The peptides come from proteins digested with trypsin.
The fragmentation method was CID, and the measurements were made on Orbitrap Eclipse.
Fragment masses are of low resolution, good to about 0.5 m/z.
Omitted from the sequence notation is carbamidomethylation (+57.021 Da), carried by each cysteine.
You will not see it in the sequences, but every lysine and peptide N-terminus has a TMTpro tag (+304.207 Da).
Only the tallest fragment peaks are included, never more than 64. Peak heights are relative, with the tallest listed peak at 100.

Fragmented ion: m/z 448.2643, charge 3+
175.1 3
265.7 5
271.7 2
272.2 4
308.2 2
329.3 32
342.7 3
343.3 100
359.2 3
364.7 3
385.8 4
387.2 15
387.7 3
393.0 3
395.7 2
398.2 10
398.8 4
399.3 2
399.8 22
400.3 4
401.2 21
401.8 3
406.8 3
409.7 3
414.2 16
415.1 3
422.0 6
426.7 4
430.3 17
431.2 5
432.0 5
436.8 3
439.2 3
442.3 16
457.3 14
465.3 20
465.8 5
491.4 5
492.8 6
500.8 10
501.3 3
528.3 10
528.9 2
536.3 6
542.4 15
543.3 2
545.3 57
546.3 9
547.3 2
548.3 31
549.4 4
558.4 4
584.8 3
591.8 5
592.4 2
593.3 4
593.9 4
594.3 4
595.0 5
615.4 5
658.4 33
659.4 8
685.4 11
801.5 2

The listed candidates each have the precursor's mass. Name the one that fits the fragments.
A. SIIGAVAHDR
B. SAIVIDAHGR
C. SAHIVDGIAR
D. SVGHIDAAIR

SVGHIDAAIR, labeled D. Matching b and y ions: 2 for A, 2 for B, 7 for C and 17 for D.

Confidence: secure
Fragment assignments:
m/z 175.1: y1
m/z 343.3: b4(2+)
m/z 359.2: y3
m/z 398.2: y7(2+)
m/z 399.8: b5(2+)
m/z 430.3: y4
m/z 431.2: y4+i
m/z 442.3: parent-H2O(3+)
m/z 457.3: b6(2+)
m/z 491.4: b2
m/z 492.8: b7(2+)
m/z 528.3: b8(2+) or y5-NH3
m/z 545.3: y5
m/z 546.3: y5+i
m/z 548.3: b3
m/z 549.4: b3+i
m/z 658.4: y6
m/z 659.4: y6+i
m/z 685.4: b4